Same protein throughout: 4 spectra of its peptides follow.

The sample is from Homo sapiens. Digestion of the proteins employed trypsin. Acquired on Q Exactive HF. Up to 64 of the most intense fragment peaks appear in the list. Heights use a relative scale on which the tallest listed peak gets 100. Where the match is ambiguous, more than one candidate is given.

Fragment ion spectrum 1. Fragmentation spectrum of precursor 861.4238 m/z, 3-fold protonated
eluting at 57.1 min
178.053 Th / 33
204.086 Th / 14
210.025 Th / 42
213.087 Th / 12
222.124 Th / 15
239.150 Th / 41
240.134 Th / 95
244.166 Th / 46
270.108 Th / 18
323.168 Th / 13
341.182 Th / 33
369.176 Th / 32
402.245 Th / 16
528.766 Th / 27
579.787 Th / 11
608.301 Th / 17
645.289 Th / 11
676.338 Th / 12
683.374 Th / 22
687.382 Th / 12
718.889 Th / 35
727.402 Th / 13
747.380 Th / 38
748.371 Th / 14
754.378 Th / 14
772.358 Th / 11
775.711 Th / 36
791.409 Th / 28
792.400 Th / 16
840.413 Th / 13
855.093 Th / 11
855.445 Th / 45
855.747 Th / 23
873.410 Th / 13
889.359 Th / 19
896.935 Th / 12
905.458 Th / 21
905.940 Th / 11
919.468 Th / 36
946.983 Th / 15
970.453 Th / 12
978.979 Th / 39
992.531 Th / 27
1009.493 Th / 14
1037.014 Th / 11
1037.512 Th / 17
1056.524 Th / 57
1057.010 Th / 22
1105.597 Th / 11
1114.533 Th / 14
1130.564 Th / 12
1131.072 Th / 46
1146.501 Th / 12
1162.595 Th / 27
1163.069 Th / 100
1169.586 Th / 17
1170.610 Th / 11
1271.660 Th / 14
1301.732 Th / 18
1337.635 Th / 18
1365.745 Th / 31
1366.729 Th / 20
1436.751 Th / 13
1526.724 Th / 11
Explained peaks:
* 213.087 = int PD
* 240.134 = b2-H2O+
* 270.108 = int PDG
* 323.168 = y6-NH3++
* 341.182 = int KPD
* 369.176 = int PDGV
* 402.245 = y4+
* 528.766 = y9++
* 608.301 = b6-H2O+
* 645.289 = int PDGVFQ[+0.9840]
* 683.374 = y12++
* 718.889 = y13++
* 775.711 = y21+++
* 791.409 = y7+
* 855.747 = precursor-NH3+++
* 896.935 = y16-NH3++
* 905.458 = y16++
* 919.468 = y8+
* 946.983 = y17-CH4SO++
* 970.453 = y17-NH3++
* 978.979 = y17++
* 992.531 = y9-CH4SO+
* 1056.524 = y9+
* 1057.010 = y19++
* 1114.533 = y20++
* 1131.072 = y21-CH4SO++
* 1146.501 = b10+
* 1163.069 = y21++
* 1301.732 = y12-CH4SO+
* 1365.745 = y12+
* 1436.751 = y13+
* 1526.724 = b14+
Best hit: Q[+0.9840]KPDGVFQ[+0.9840]EDAPVIHQEM[+15.9949]IGGLR (prob. 95%)

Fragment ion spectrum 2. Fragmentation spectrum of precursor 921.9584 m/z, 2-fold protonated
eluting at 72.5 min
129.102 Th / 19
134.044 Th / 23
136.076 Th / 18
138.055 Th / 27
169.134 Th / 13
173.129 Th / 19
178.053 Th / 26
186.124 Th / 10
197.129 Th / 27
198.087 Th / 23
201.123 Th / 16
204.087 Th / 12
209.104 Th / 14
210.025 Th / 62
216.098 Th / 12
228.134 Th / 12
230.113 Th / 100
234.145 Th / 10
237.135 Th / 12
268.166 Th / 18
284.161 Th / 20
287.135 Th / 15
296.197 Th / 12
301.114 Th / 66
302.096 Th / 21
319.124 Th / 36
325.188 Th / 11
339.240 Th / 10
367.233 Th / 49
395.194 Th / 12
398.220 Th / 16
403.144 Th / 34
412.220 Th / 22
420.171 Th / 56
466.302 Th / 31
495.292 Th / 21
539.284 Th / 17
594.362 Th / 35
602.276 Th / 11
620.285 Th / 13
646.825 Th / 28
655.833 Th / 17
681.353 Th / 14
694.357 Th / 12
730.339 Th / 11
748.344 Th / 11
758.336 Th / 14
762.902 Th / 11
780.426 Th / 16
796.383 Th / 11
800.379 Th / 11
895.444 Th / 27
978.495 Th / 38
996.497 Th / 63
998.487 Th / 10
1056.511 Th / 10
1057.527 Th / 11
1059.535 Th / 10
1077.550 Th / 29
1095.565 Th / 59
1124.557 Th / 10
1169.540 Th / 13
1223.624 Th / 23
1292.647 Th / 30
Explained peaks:
* 134.044 = y1+
* 169.134 = a2+
* 173.129 = int TV-CO
* 197.129 = b2+
* 198.087 = int QS-H2O
* 201.123 = int TV
* 216.098 = int QS
* 228.134 = int VQ
* 230.113 = int TQ
* 268.166 = int PVA
* 287.135 = int TQG
* 296.197 = b3+
* 301.114 = y3-H2O+
* 302.096 = y3-NH3+
* 319.124 = y3+
* 339.240 = a4+
* 367.233 = b4+
* 403.144 = y4-NH3+
* 420.171 = y4+
* 466.302 = b5+
* 495.292 = int PVAVQ
* 594.362 = b6+
* 602.276 = y6-H2O+
* 620.285 = y6+
* 730.339 = y7-H2O+
* 748.344 = y7+
* 780.426 = b8+
* 895.444 = b9+
* 978.495 = b10-H2O+
* 996.497 = b10+
* 1077.550 = b11-H2O+
* 1095.565 = b11+
* 1223.624 = b12+
* 1292.647 = b13-H2O+
Best hit: VPVAVQGEDTVQSLTQGD (prob. 99%)

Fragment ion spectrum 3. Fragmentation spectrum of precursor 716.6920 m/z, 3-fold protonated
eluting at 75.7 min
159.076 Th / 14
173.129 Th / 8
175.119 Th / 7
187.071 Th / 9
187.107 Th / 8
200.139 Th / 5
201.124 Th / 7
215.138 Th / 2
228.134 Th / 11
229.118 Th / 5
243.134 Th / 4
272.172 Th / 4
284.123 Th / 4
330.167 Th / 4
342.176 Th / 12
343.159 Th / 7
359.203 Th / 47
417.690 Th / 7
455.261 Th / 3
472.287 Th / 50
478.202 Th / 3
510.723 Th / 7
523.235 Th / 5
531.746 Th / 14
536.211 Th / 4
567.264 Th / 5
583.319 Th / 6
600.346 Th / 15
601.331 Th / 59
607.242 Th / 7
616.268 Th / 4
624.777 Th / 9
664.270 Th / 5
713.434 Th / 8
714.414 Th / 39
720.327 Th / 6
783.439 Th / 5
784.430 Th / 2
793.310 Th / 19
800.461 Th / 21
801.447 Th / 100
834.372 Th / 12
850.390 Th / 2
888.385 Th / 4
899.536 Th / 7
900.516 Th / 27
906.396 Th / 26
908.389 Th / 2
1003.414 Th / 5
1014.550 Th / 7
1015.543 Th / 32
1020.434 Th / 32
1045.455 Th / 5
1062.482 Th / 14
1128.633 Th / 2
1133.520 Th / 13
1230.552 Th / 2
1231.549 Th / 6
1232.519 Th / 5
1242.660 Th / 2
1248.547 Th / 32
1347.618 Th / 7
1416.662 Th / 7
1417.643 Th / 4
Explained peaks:
* 159.076 = a2+
* 173.129 = int SL-CO
* 175.119 = y1+
* 187.071 = b2+
* 187.107 = int VS
* 201.124 = int SL
* 215.138 = int EL-CO
* 228.134 = y4-NH3++
* 229.118 = int LD
* 243.134 = int EL
* 284.123 = b3+
* 330.167 = int SLQ[+0.9840]
* 342.176 = y3-NH3+
* 343.159 = int NLD
* 359.203 = y3+
* 455.261 = y4-NH3+
* 472.287 = y4+
* 478.202 = int PDHQ
* 510.723 = b9++
* 536.211 = b5+
* 567.264 = b10++
* 583.319 = y5-H2O+
* 601.331 = y5+
* 607.242 = int PDHQE
* 616.268 = b11-NH3++
* 624.777 = b11++
* 664.270 = b6+
* 714.414 = y6+
* 720.327 = int PDHQEL
* 783.439 = y7-H2O+
* 793.310 = b7+
* 801.447 = y7+
* 888.385 = b8-H2O+
* 900.516 = y8+
* 906.396 = b8+
* 1003.414 = b9-NH3+
* 1015.543 = y9+
* 1020.434 = b9+
* 1128.633 = y10+
* 1133.520 = b10+
* 1242.660 = y11+
* 1248.547 = b11+
* 1347.618 = b12+
Best hit: DAPDHQELNLDVSLQ[+0.9840]LPSR (prob. 95%)

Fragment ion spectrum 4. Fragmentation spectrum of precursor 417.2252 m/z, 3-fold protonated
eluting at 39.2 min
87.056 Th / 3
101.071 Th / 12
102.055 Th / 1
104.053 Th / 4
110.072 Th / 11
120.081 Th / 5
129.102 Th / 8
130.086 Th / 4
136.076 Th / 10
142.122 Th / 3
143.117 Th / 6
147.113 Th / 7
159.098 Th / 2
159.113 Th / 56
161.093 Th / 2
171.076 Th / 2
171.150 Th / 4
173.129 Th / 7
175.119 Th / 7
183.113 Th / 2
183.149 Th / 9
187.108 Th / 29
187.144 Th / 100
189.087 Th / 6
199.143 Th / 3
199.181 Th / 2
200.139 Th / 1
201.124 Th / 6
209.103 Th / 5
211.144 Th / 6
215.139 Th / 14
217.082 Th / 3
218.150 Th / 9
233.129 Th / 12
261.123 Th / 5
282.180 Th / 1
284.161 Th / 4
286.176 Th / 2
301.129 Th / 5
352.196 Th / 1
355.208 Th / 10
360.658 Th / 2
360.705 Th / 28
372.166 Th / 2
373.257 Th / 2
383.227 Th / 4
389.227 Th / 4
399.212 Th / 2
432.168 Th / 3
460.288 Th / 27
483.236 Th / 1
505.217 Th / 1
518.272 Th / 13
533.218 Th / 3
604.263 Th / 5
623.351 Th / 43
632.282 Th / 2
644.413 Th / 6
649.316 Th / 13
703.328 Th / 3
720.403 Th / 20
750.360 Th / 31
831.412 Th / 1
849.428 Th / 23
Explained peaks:
* 104.053 = Imm-M
* 110.072 = Imm-H
* 129.102 = y1-H2O+
* 130.086 = y1-NH3+
* 136.076 = Imm-Y
* 147.113 = y1+
* 159.113 = int SV-CO
* 171.150 = int VV-CO
* 187.108 = int SV
* 187.144 = a2+
* 199.143 = int VV
* 200.139 = y2-H2O+
* 201.124 = y2-NH3+
* 209.103 = int HA
* 215.139 = b2+
* 218.150 = y2+
* 284.161 = b3-H2O+
* 286.176 = int SVV
* 301.129 = int YH
* 355.208 = y3+
* 372.166 = int YHA
* 383.227 = b4-H2O+
* 432.168 = int MYH
* 518.272 = y4+
* 533.218 = int TMYH
* 632.282 = y5-NH3+
* 649.316 = y5+
* 750.360 = y6+
* 831.412 = y7-H2O+
* 849.428 = y7+
Best hit: TLSVVTMYHAK (prob. 99%)

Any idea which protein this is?
Complement C3 (C3, P01024).